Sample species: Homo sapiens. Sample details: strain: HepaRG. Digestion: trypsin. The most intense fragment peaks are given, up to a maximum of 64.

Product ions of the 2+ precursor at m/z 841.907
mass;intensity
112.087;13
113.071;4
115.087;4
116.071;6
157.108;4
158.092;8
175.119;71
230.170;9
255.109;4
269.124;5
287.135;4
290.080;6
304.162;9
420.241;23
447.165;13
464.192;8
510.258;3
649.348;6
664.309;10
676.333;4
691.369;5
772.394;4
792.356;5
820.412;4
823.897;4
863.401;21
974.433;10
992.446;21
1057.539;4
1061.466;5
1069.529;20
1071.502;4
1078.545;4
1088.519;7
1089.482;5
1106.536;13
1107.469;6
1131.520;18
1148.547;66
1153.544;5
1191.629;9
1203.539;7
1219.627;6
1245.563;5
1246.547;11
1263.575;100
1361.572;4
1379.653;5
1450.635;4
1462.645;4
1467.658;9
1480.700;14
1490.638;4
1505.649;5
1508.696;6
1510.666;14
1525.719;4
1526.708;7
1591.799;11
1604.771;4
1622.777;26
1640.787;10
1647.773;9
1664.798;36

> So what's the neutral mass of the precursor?
That works out to 1681.799 Da: (m/z − 1.00728) × 2.

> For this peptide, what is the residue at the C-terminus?
Arginine, R.

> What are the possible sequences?
(tmtpro)-DDREAQSIC(cam)ER (very high)

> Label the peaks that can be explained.
mz,ion
1263.575,y10
175.119,y1
1148.547,y9
420.241,b1
992.446,y8
863.401,y7
1131.520,y9-NH3
1480.700,a10
112.087,immonium R-NH3
447.165,y3-NH3
1106.536,b7
1246.547,y10-NH3
664.309,y5
974.433,y8-H2O
1191.629,a8
304.162,y2
464.192,y3
158.092,y1-NH3
1088.519,b7-H2O
290.080,int(C(cam)E)
1508.696,b10
1219.627,b8
1379.653,b9
1245.563,y10-H2O
691.369,b3
287.135,y2-NH3
1078.545,a7
820.412,b4
157.108,y1-H2O
510.258,b6 2+

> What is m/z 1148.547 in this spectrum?
m/z 1148.547 is labelled y9, which refers to the last 9 residues (REAQSICER), charge 1+.